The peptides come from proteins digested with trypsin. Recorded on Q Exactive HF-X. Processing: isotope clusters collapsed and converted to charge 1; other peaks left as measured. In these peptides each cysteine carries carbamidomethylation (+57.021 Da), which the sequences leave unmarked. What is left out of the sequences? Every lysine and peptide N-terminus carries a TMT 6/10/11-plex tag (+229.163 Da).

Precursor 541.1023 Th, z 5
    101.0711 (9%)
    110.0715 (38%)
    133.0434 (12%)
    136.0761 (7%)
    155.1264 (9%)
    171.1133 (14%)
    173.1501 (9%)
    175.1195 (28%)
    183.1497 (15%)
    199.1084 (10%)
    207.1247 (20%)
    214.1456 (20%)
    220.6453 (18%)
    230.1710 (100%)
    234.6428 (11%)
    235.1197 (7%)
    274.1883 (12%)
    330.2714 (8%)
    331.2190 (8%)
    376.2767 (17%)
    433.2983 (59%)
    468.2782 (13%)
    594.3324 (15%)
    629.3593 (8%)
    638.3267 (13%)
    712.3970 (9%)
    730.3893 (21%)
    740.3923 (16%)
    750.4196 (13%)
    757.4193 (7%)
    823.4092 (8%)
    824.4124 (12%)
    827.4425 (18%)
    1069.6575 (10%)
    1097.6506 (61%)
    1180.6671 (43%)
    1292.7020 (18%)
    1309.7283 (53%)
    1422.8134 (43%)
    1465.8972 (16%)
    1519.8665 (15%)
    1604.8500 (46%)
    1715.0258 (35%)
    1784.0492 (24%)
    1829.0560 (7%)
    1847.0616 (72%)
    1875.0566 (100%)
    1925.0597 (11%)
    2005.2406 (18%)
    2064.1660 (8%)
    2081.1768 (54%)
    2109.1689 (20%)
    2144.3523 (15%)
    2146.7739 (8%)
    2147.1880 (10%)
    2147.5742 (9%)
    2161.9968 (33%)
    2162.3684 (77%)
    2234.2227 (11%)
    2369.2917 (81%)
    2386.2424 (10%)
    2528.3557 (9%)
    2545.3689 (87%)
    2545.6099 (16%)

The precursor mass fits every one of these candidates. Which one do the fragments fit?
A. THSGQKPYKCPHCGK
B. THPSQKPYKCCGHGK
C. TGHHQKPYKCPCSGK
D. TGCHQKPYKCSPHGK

The answer is A, THSGQKPYKCPHCGK.

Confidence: 0.99
Assignments: y1 (376.2767), y2 (433.2983), y4 (730.3893), y5 (827.4425), y9 (1604.8500), y12 (2147.1880), y13 (2234.2227), b1 (331.2190), b2 (468.2782), b2++ (234.6428), b5 (740.3923), b6 (1097.6506), b9 (1715.0258), b10 (1875.0566), b12 (2109.1689), a5 (712.3970), a6 (1069.6575), a10 (1847.0616), a12 (2081.1768), imm Q (101.0711), imm H (110.0715), imm C(cam) (133.0434), imm Y (136.0761), cleaved tag (230.1710)